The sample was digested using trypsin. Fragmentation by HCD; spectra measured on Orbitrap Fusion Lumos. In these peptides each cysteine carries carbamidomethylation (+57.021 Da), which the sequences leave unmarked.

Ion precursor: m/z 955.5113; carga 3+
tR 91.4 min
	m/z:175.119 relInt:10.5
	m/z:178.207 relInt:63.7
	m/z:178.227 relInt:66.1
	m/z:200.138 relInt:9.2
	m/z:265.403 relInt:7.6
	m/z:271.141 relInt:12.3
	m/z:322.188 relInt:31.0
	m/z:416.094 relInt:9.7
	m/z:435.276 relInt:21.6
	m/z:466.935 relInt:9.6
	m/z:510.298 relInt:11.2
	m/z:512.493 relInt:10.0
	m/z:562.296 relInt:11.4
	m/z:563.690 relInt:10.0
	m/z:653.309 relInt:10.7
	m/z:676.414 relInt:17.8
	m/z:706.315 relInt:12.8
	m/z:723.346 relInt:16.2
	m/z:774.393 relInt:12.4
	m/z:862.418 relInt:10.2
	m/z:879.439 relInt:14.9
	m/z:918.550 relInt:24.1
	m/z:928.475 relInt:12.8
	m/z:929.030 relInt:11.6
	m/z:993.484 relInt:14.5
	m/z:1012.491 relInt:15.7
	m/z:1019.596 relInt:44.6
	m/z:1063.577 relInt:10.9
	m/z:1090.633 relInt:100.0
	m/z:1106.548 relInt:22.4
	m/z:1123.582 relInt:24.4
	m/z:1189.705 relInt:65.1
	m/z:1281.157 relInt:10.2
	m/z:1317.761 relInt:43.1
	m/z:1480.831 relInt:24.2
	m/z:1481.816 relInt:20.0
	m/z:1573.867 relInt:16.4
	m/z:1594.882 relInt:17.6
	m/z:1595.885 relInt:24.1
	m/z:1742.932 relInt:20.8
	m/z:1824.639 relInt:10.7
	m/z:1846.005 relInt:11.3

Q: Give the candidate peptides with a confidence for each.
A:
1. LGVNNNQGVNIFNYQVATK[GG]QLLFR [0.99]

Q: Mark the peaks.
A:
  1090.633 y8
  1189.705 y9
  1019.596 y7
  1317.761 y10
  322.188 y2
  1123.582 b11
  1480.831 y11
  1595.885 y12 isotope
  918.550 y6
  1106.548 b11-NH3
  435.276 y3
  676.414 y5
  1594.882 y12
  723.346 b7-NH3
  879.439 b9-NH3
  993.484 b10-NH3
  271.141 GVN internal
  510.298 y7++
  175.119 y1

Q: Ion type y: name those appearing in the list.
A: y1, y2, y3, y5, y6, y7, y8, y9, y10, y11 and y12.

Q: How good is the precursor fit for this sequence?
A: The calculated m/z comes out at 955.5104, for an error of +1.0 ppm.

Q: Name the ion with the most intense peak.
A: The annotation at m/z 1090.633 is y8, which stands for the last 8 residues (ATKQLLFR), charge 1+.